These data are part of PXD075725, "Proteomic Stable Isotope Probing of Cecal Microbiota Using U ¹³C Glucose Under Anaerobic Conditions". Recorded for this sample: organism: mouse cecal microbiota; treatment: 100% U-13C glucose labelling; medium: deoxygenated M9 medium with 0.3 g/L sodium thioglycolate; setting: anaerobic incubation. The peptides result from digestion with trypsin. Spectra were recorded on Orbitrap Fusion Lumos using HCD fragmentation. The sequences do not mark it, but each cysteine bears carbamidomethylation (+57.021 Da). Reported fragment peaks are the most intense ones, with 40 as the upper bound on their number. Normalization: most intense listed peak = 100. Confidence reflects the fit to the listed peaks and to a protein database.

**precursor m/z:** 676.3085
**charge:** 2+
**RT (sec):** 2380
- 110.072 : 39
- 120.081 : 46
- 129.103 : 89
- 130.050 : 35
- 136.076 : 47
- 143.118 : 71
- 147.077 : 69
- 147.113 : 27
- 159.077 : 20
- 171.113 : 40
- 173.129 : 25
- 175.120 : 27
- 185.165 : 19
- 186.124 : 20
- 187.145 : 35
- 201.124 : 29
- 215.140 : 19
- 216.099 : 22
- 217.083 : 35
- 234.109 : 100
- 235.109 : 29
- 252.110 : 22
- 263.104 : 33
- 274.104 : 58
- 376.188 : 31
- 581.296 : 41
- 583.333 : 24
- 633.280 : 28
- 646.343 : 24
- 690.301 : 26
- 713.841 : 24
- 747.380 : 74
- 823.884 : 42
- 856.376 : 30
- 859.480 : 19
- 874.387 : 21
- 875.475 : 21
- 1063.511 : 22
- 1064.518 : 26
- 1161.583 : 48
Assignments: 110.07 (imm H); 120.08 (imm F); 130.05 (y1-NH3); 136.08 (imm Y); 147.08 (y1); 216.10 (y2-H2O); 217.08 (y2-NH3); 234.11 (y2); 252.11 (b2); 633.28 (b5); 690.30 (b6); 856.38 (b8-H2O); 874.39 (b8)
Suggested sequence: HNFYAGPSIMSQ
Certainty: secure
Precursor error: -0.2 ppm
Intensity explained: 36%
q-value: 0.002
Peptide ends: one end was not made by the enzyme
Residues the ladder does not order: H1-N2, F3-A5, P7-S8, I9-M10